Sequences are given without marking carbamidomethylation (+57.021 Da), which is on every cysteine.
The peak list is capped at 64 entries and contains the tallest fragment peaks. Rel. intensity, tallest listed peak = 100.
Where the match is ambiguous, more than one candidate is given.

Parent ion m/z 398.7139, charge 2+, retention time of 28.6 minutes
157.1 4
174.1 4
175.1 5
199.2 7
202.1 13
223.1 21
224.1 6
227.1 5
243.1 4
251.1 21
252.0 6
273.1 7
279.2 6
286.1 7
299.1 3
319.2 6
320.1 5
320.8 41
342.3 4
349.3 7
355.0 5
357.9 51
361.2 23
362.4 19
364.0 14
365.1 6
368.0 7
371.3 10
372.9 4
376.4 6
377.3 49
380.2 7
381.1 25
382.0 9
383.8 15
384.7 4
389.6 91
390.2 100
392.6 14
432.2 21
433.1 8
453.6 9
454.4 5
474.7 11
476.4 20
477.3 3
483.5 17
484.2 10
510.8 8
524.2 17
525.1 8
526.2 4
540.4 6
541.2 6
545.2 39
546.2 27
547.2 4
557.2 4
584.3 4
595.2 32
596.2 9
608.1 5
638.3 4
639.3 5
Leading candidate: NSAYTLK - 75%
Neutral mass: 795.413 Da
Peak labels: 361.2 -> y(3), 524.2 -> y(4), 595.2 -> y(5), 202.1 -> b(2), 273.1 -> b(3), 243.1 -> y(2)-NH3, 174.1 -> a(2), 389.6 -> precursor-H2O²⁺, 525.1 -> y(4) isotope, 596.2 -> y(5) isotope

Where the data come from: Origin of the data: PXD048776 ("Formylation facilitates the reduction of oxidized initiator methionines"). The sample was taken from Escherichia coli. The study asks how formylation or acetylation of initiator methionines affects their oxidation and their enzymatic reduction by methionine sulfoxide reductases. These two runs appear to be in vitro assays of a formylated MobB N-terminal substrate reduced by MsrA or by MsrB. Recorded for this sample: method: C18 nanoLC, Orbitrap Fusion Lumos, positive mode, DDA CID. Protease used: trypsin. Fragment ions were generated by CID. Fragments were measured at unit resolution, so match them within 0.5 m/z.